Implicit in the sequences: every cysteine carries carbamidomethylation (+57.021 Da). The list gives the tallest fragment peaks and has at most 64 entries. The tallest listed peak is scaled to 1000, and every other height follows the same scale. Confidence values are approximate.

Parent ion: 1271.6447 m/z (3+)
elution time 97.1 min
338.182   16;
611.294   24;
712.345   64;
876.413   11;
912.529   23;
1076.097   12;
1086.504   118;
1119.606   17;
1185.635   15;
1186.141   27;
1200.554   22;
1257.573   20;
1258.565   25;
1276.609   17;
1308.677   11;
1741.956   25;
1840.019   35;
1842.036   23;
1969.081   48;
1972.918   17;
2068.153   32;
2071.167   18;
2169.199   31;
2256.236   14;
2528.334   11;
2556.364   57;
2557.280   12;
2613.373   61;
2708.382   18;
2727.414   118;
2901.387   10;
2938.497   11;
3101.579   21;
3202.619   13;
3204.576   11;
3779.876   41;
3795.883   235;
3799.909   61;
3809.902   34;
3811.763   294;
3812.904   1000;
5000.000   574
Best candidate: FKPQIANVPLVEYIEVQVTSNWGNPNYTCLYR (good)
Modified residues: only the fixed ones | Calculated mass: 3811.9032 Da | Backbone bonds with an ion: 14 of 31 | Order taken from the database: F1-E15, P25-N26, C29-L30, Y31-R32
Annotation: y(2) at 338.182; y(4) at 611.294; y(5) at 712.345; b(19)-18^2+ at 1076.097; y(8) at 1086.504; b(20)-18^2+ at 1119.606; b(21)^2+ at 1185.635; b(21)^2+ iso1 at 1186.141; y(9) at 1200.554; y(10) at 1257.573; y(10) iso1 at 1258.565; b(15) at 1741.956; b(17) at 1969.081; y(16) at 1972.918; b(18) at 2068.153; b(19) at 2169.199; b(20) at 2256.236; b(22) at 2556.364; b(23) at 2613.373; b(24) at 2727.414; b(26) at 2938.497; b(27) at 3101.579; b(28) at 3202.619; prec at 3812.904

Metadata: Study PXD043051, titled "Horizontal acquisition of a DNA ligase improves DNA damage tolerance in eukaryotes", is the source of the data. The origin of the sample is Adineta vaga. Recorded for this sample: material: whole animal soluble protein extract. Digest: trypsin. The mass spectrometer was timsTOF Pro.